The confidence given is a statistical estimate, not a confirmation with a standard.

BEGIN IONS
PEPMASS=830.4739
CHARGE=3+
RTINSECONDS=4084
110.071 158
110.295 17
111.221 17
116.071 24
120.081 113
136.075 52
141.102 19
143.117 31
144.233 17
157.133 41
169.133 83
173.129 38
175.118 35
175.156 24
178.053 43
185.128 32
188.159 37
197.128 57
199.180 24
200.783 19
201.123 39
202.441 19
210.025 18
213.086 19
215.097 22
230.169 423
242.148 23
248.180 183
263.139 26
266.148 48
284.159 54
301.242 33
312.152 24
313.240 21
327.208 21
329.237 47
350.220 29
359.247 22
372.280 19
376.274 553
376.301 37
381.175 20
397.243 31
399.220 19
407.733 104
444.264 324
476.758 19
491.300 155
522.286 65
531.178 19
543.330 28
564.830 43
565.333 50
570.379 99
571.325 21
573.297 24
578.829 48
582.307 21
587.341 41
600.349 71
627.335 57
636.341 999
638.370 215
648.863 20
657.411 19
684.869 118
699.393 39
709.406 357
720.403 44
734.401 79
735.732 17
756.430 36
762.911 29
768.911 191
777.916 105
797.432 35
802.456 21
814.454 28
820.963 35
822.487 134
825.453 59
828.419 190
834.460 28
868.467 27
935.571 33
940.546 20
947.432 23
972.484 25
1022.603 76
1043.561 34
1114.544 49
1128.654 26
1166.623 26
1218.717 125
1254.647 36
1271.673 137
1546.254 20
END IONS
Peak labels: y1+ +K(+229.16) at 376.274 | y2+ +D at 491.300 | y3+ +F at 638.370 | y4+ +A at 709.406 | y5+ +I at 822.487 | y6+ +L at 935.571 | y7+ +S at 1022.603 | y9+ +PV at 1218.717 | b1+ +(+229.16)-V at 329.237 | b2+ +D at 444.264 | b3+ +V at 543.330 | b4++ +R at 350.220 | b5+ +D at 814.454 | b5++ at 407.733 | b8+ +ATG at 1043.561 | b8++ at 522.286 | b9++ +I at 578.829 | b10+ +D at 1271.673 | b10++ at 636.341 | b11++ +P at 684.869 | b12++ +V at 734.401 | b13++ +S at 777.916 | b14++ +L at 834.460 | y1-NH3+ at 359.247 | b5-NH3+ at 797.432 | b5-NH3++ at 399.220 | b6-NH3+ at 868.467 | b10-NH3+ at 1254.647 | b10-H2O++ at 627.335 | b13-H2O++ at 768.911 | b14-H2O++ at 825.453 | a1+ at 301.242 | internal IA-CO at 157.133 | internal PV-CO at 169.133 | internal SL-CO at 173.129 | internal IA at 185.128 | internal PV at 197.128 | internal SL at 201.123 | internal DP at 213.086 | internal PVS-H2O at 266.148 | internal PVS at 284.159 | internal DPV at 312.152 | internal PVSL at 397.243 | immonium F at 120.081 | tag ion at 230.169
Candidate peptides:
#1 (+229.16)-VDVRDATGIDPVSLIAFDK(+229.16): 0.99
Chemical formula: C106[13C]8H187N25[15N]2O34 | Backbone bonds with an ion: 16 of 18 | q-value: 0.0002

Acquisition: For digestion, trypsin was used.